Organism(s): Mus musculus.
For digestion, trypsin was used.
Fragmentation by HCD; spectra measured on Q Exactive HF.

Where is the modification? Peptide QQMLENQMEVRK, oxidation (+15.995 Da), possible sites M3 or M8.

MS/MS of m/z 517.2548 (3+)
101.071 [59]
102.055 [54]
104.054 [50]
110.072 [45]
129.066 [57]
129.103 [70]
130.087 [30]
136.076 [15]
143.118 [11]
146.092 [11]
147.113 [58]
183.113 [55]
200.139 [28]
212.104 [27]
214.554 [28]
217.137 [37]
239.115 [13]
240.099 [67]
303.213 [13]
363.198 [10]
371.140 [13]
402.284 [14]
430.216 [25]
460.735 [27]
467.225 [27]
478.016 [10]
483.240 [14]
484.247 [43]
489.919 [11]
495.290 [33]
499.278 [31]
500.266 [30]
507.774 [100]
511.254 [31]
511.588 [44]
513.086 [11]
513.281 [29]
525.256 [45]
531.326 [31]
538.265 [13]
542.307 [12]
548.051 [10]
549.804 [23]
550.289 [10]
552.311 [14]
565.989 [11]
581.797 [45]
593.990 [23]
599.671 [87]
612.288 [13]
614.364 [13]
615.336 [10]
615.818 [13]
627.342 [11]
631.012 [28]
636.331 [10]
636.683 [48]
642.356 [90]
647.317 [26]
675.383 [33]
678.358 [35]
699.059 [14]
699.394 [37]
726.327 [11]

Site = M8; peptide = QQMLENQM[Oxidation]EVRK. Supporting ion data: y8++ at 525.256, y9++ at 581.797 and y5 at 678.358. Fit: M8, not M3.

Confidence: 0.99
Peaks accounted for: 101.071 a1, 102.055 imm E, 104.054 imm M, 129.103 y1-H2O, 130.087 y1-NH3, 147.113 y1, 239.115 b2-H2O, 240.099 b2-NH3, 303.213 y2, 371.140 b3-NH3, 402.284 y3, 460.735 y7++, 483.240 b4-H2O, 511.254 prec-H2O+++, 511.588 prec-H2O+++ isotope, 525.256 y8++, 531.326 y4, 581.797 y9++, 614.364 y5-CH4SO, 647.317 y10++, 678.358 y5, 726.327 b6-H2O